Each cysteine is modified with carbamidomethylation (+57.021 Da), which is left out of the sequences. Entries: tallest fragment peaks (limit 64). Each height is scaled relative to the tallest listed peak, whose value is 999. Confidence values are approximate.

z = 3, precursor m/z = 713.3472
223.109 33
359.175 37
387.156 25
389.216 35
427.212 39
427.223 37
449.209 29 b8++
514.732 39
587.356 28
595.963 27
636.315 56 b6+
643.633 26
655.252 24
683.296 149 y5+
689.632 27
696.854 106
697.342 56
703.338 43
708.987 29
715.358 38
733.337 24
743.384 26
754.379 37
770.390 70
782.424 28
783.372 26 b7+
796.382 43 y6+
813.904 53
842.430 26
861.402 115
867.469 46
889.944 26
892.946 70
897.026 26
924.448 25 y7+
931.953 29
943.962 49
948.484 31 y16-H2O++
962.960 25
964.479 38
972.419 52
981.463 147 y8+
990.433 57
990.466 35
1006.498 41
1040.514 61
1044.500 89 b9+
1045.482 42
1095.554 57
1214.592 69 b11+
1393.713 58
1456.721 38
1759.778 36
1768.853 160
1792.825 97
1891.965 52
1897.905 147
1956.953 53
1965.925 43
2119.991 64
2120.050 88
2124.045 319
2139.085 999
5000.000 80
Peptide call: SHISPNFNFLGQLSEYER
Chance of being right: 90%
Modified residues: none
Calculated mass: 2137.0229 Da
Precursor error: -1.4 ppm
Explained intensity: 15%
Measured neutral mass: 2137.020 Da

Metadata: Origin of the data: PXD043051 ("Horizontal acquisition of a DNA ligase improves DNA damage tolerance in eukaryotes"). The sample was obtained from Adineta vaga. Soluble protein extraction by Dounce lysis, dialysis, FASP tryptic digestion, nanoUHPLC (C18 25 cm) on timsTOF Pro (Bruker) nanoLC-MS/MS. Conditions of this sample: material: whole animal soluble protein extract. Cleaved with trypsin. MS used: timsTOF Pro.